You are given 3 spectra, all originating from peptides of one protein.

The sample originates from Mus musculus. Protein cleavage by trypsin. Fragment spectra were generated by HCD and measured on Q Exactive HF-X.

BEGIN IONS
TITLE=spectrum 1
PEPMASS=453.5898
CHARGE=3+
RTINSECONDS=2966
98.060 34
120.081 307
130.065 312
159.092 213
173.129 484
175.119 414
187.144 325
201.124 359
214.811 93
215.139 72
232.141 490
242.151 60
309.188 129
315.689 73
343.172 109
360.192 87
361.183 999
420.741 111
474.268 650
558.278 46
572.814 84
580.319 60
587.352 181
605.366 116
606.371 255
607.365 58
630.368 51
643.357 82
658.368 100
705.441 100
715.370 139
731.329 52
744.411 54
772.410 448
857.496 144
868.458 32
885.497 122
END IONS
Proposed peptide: TLRTWNLIEGR (confident, 99%)
Identified fragments: 159.092 [imm W] | 175.119 [y1+] | 187.144 [a2+] | 215.139 [b2+] | 232.141 [y2+] | 343.172 [y3-H2O+] | 361.183 [y3+] | 474.268 [y4+] | 558.278 [internal RTWN] | 572.814 [y9++] | 587.352 [y5+] | 630.368 [a5+] | 658.368 [b5+] | 744.411 [a6+] | 772.410 [b6+] | 857.496 [a7+] | 885.497 [b7+]

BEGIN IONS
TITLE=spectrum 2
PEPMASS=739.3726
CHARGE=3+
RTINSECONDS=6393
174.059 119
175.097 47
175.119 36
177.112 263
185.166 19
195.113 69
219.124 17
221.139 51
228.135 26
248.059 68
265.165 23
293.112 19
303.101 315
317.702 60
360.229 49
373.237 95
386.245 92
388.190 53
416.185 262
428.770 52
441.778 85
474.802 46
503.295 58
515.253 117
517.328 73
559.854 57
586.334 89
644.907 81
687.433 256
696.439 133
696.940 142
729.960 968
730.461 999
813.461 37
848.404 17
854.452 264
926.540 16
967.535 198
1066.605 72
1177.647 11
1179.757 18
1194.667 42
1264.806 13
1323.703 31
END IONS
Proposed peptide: [Acetyl]-MELVAGSYEQVLFGFTVQR (confident, 99%)
Identified fragments: 174.059 [b1+] | 175.119 [y1+] | 228.135 [internal VAG] | 303.101 [b2+] | 360.229 [internal VLF] | 388.190 [a3+] | 416.185 [b3+] | 503.295 [y4+] | 515.253 [b4+] | 854.452 [y7+] | 967.535 [y8+] | 1066.605 [y9+] | 1177.647 [y10-NH3+] | 1194.667 [y10+] | 1323.703 [y11+]

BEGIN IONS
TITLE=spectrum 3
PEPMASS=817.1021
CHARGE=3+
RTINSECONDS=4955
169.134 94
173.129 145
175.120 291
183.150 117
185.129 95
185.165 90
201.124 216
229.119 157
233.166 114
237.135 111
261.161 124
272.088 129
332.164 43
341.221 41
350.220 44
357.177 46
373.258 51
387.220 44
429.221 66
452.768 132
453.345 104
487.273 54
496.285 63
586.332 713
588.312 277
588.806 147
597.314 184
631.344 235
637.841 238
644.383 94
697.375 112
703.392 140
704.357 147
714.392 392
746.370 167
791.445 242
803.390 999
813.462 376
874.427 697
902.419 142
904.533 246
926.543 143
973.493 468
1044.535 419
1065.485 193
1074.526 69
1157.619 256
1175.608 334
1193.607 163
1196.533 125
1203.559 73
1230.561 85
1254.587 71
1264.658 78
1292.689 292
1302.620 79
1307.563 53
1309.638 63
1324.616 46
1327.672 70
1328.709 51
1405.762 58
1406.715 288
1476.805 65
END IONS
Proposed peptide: RISSVTFLSDSVLAVAGDEEVVR (confident, 99%)
Identified fragments: 173.129 [internal IS-CO] | 175.120 [y1+] | 185.129 [internal LA] | 201.124 [internal IS] | 229.119 [internal EV] | 233.166 [internal FL-CO] | 261.161 [internal FL] | 373.258 [y3+] | 387.220 [b7-H2O++] | 452.768 [b8++] | 487.273 [b9-H2O++] | 496.285 [b9++] | 588.312 [b11-H2O++] | 588.806 [b11-NH3++] | 597.314 [b11++] | 631.344 [y5+] | 637.841 [b12-H2O++] | 644.383 [b6+] | 703.392 [b13++] | 746.370 [y6+] | 791.445 [b7+] | 803.390 [y7+] | 874.427 [y8+] | 904.533 [b8+] | 973.493 [y9+] | 1044.535 [y10+] | 1157.619 [y11+] | 1175.608 [b11-H2O+] | 1193.607 [b11+] | 1292.689 [b12+] | 1405.762 [b13+] | 1476.805 [b14+]

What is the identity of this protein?
p21-activated protein kinase-interacting protein 1 (Pak1ip1, Q9DCE5).

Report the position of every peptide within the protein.
MELVAGSYEQVLFGFTVQR (1-19), TLRTWNLIEGR (146-156), RISSVTFLSDSVLAVAGDEEVVR (206-228).

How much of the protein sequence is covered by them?
Coverage: 53 of 382 residues, 14%.